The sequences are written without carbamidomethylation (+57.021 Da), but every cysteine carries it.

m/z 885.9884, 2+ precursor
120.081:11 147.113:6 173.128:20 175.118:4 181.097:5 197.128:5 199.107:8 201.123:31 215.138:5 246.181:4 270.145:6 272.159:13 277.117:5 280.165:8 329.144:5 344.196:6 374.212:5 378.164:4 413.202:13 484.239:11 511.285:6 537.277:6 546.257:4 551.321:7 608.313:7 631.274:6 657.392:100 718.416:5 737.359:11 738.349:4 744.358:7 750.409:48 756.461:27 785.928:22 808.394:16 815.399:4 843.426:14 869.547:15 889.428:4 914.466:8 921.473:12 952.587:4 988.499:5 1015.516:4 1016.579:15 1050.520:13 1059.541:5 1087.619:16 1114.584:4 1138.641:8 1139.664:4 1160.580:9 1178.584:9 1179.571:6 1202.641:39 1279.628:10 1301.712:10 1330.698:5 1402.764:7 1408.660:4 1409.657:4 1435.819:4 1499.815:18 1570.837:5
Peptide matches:
- TVAPTVDAM[Oxidation]IVPGSGLVK	0.99
Mods: oxidation on M9; Calculated mass: 1769.9597 Da; Measured neutral mass: 1769.962 Da
Peak assignments:
147.113  y1
173.128  a2
181.097  internal PT-H2O
197.128  internal VP
199.107  internal PT
201.123  b2
246.181  y2
270.145  internal APT
272.159  b3
413.202  internal PTVD
484.239  internal PTVDA
511.285  internal PGSGLV
551.321  b6-H2O
631.274  internal PTVDAM[Oxidation]
657.392  y7
750.409  y15^2
756.461  y8
785.928  y16^2
869.547  y9
952.587  y10-CH4SO
1015.516  b10
1016.579  y10
1087.619  y11
1114.584  b11
1138.641  y12-CH4SO
1202.641  y12
1301.712  y13
1402.764  y14
1435.819  y15-CH4SO
1499.815  y15
1570.837  y16
Probable second peptide in the scan: LTFETQELAEAYAQR/2 at m/z 885.44, with y1 175.118, b2 215.138, y3 374.212, y4 537.277, y5 608.313, y6 737.359, y7 808.394, y8 921.473, y9 1050.520, y10 1178.584, y11 1279.628, y12 1408.660

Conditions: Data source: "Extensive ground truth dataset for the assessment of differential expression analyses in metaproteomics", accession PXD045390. The digest was prepared with trypsin. Instrument used: Orbitrap Exploris 480. Fragmentation used: HCD.